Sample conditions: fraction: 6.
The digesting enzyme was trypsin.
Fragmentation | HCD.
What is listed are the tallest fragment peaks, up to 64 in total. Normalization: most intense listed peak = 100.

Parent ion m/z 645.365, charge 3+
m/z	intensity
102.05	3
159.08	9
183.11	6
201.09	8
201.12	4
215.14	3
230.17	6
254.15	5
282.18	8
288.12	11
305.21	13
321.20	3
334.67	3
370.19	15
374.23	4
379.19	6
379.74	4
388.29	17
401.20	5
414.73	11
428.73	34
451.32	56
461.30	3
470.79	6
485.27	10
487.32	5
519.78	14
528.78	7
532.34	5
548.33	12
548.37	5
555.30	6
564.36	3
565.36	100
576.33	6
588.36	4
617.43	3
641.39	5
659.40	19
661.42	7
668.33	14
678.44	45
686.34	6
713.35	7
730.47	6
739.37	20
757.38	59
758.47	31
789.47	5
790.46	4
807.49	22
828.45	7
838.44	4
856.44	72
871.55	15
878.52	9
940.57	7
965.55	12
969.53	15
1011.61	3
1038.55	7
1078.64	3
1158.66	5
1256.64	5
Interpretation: [+304.2071]-S[+79.9663]LTAVLSAELNK[+304.2071]
Confidence in the match: near certain
Modified residues: a TMTpro tag on the N-terminus, phosphorylation on S1 and a TMTpro tag on K12 | Elemental formula: C70[13C]14H147N16[15N]4O28P | Calculated mass: 1933.0782 Da | Backbone bonds with an ion: 9 of 11 | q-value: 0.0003 | Residues the ladder does not order: S1-T3
Matched peaks: 102.05: imm E | 159.08: int SA | 183.11: int LS-H2O | 201.09: int AE | 201.12: int LS | 215.14: int LT | 288.12: int SAE | 305.21: cleaved tag | 401.20: int LSAE | 451.32: y1 | 487.32: b2-H3PO4 | 548.33: y2-NH3 | 565.36: y2 | 588.36: b3-H3PO4 | 659.40: b4-H3PO4 | 661.42: y3-NH3 | 668.33: b3-H2O | 678.44: y3 | 686.34: b3 | 739.37: b4-H2O | 757.38: b4 | 758.47: b5-H3PO4 | 789.47: y4-H2O | 790.46: y4-NH3 | 807.49: y4 | 828.45: a5 | 838.44: b5-H2O | 856.44: b5 | 871.55: b6-H3PO4 | 878.52: y5 | 965.55: y6 | 969.53: b6 | 1038.55: b7-H2O | 1078.64: y7 | 1158.66: b9-H3PO4 | 1256.64: b9